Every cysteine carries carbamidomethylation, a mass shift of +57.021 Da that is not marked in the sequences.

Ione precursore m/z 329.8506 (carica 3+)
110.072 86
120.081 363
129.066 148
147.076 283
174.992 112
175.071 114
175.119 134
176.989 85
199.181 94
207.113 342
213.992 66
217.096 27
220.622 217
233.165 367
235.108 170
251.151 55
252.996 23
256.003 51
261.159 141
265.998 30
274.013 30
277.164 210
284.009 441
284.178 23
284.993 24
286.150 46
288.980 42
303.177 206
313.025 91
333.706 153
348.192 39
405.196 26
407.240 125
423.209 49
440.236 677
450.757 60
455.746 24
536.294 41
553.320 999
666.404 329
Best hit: SSFIIHQR
Estimated confidence: confident, 99%
Formula: C44H70N14O12; Calculated monoisotopic mass: 986.5298 Da; Intensity explained: 80%; Bond coverage: 7 of 7; From protein: Zinc finger protein 211 (ZNF211, Q13398); Position in protein: 298-305; Order taken from the database: none
What each peak is: 553.320 -> y4+, 440.236 -> y3+, 233.165 -> internal FI-CO, 120.081 -> imm F, 207.113 -> internal SF-CO, 666.404 -> y5+, 147.076 -> a2+, 220.622 -> y3++, 277.164 -> y4++, 303.177 -> y2+, 235.108 -> internal SF, 333.706 -> y5++, 261.159 -> internal FI, 175.119 -> y1+, 407.240 -> y6++, 175.071 -> b2+, 110.072 -> imm H, 450.757 -> y7++, 251.151 -> internal IH, 423.209 -> y3-NH3+, 286.150 -> y2-NH3+, 536.294 -> y4-NH3+, 348.192 -> internal SFI, 217.096 -> internal SF-H2O

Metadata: organism=Homo sapiens. Fragmentation type: HCD.